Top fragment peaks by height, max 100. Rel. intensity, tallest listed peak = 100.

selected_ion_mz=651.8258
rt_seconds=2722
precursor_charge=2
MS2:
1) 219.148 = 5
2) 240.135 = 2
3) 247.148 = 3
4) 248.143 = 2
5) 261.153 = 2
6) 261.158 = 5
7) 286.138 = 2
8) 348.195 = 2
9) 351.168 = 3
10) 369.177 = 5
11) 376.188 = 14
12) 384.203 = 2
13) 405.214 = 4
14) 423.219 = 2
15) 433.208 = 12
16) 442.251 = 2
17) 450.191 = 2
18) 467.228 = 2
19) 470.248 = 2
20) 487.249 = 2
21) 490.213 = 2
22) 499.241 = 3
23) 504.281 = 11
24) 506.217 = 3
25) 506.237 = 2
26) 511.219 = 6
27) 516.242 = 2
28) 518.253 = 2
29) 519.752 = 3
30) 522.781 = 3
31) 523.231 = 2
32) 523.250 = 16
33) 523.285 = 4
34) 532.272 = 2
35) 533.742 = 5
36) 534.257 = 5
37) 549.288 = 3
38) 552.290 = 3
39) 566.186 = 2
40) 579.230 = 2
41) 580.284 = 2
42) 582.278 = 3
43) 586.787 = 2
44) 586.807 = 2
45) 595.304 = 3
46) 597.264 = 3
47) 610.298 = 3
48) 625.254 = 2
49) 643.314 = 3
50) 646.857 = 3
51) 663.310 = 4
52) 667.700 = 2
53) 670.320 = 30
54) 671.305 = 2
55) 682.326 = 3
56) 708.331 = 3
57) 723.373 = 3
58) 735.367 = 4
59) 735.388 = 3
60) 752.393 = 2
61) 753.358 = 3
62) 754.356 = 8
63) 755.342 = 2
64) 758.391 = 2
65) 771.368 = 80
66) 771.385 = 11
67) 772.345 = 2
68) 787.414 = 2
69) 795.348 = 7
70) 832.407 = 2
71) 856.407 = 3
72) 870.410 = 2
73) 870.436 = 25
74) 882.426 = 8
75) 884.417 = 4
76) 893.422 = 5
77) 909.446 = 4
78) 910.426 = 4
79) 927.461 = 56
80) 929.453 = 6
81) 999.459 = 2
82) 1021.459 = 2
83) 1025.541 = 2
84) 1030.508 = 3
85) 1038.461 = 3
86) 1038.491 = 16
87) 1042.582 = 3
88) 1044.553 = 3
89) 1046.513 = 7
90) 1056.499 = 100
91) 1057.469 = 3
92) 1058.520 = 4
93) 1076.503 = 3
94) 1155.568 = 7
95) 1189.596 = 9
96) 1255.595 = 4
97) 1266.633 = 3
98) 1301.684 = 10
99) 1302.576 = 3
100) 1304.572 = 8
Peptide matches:
1) FVEGVTFFDNK [confident, 99%]
Calculated mass: 1301.6292 Da
Share of listed intensity explained: 61%
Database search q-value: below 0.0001
Source protein: Peptidase M61 (D1632_12180, A0A3M7LA91)
Location: 69-79
Labelled peaks: 219.148 a2, 261.158 y2, 286.138 int. VEG, 348.195 a3, 376.188 b3, 405.214 a4, 433.208 b4, 504.281 a5, 511.219 int. TFFD, 519.752 y9-H2O(2+), 523.250 y4, 532.272 b5, 643.314 precursor-NH3(2+), 670.320 y5, 753.358 y6-H2O, 771.368 y6, 870.436 y7, 909.446 b8-H2O, 910.426 y8-NH3, 927.461 b8, 1038.491 y9-H2O, 1056.499 y9, 1155.568 y10

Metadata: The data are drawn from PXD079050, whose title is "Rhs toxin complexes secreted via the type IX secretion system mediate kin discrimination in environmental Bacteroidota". In terms of species, the sample is from Chryseobacterium nematophagum. Experimental condition: material: culture supernatant (secreted proteins); genotype: wild type; time: overnight culture; extract: TCA precipitation. Digestion was done with trypsin. The instrument in this experiment was timsTOF HT.